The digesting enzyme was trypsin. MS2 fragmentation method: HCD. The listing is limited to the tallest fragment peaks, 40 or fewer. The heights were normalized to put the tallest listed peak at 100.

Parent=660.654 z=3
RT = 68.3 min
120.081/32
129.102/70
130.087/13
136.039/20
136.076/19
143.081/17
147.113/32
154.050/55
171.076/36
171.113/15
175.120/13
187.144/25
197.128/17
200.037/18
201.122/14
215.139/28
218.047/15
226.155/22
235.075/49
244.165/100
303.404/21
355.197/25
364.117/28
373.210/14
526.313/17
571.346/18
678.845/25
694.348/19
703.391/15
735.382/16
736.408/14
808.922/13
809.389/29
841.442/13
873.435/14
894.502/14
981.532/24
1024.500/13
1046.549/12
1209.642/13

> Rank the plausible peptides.
SM[Oxidation]EFIM[Oxidation]DLSSHVVVEPK (almost certain, 99%)

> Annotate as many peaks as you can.
y2	244.165
y1-H2O	129.102
b2	235.075
b2-CH4SO	171.076
y1	147.113
imm(F)	120.081
b3	364.117
y3-H2O	355.197
y12(2+)	678.845
y9	981.532
y2-H2O	226.155
y5	571.346
y13(2+)	735.382
y13-CH4SO(2+)	703.391
y15(2+)	873.435
y8	894.502
y3	373.210
int. LS	201.122
y1-NH3	130.087
y15-CH4SO(2+)	841.442
y11	1209.642
y14(2+)	808.922

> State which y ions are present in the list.
y1, y2, y3, y5, y8, y9, y11, y12, y13, y14 and y15.

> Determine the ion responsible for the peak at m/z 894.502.
The peak at m/z 894.502 is the ion y8, which here means the last 8 residues (SHVVVEPK), charge 1+.

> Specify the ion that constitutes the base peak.
You are looking at y2 at m/z 244.165, which corresponds to the last 2 residues (PK), charge 1+.